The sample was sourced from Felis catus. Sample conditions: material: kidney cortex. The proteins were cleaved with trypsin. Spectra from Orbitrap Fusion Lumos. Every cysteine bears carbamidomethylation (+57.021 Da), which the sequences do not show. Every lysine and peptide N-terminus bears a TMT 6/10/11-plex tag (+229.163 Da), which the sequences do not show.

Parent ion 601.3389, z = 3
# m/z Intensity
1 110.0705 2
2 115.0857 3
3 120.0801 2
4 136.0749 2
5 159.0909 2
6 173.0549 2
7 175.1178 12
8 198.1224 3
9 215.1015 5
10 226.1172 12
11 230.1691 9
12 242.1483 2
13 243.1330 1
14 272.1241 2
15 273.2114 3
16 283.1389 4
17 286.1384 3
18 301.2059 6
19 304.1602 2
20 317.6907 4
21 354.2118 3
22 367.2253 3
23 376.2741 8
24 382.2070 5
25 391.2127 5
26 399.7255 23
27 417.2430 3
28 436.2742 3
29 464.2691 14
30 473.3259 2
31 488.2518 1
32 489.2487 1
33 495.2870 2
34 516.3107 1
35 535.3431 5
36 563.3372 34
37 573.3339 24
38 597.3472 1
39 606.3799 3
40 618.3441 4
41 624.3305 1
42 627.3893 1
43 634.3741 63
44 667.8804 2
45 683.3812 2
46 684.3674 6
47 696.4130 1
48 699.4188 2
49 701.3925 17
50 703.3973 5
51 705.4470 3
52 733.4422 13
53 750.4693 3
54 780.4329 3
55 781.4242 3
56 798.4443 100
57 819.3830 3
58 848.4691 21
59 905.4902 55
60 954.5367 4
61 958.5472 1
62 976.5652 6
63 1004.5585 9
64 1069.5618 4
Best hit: AYVAVDGVPQGVLER
Estimated probability: 0.99
Could also be: none
Mods: only the fixed ones
Backbone bonds with an ion: 14 of 14
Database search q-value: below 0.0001
Neutral mass: 1800.995 Da
Explained peaks: 175.1178 (y1) | 304.1602 (y2) | 417.2430 (y3) | 516.3107 (y4) | 573.3339 (y5) | 701.3925 (y6) | 798.4443 (y7) | 399.7255 (y7++) | 954.5367 (y9) | 1069.5618 (y10) | 301.2059 (b1) | 464.2691 (b2) | 563.3372 (b3) | 634.3741 (b4) | 733.4422 (b5) | 848.4691 (b6) | 905.4902 (b7) | 1004.5585 (b8) | 683.3812 (y6-H2O) | 684.3674 (y6-NH3) | 780.4329 (y7-H2O) | 781.4242 (y7-NH3) | 391.2127 (y7-NH3++) | 273.2114 (a1) | 436.2742 (a2) | 535.3431 (a3) | 606.3799 (a4) | 705.4470 (a5) | 976.5652 (a8) | 173.0549 (internal DG) | 198.1224 (internal PQ-CO) | 215.1015 (internal VD) | 226.1172 (internal PQ) | 243.1330 (internal LE) | 272.1241 (internal VDG) | 283.1389 (internal PQG) | 286.1384 (internal AVD) | 382.2070 (internal GVPQ) | 495.2870 (internal PQGVL) | 624.3305 (internal PQGVLE) | 136.0749 (imm Y) | 230.1691 (whole tag)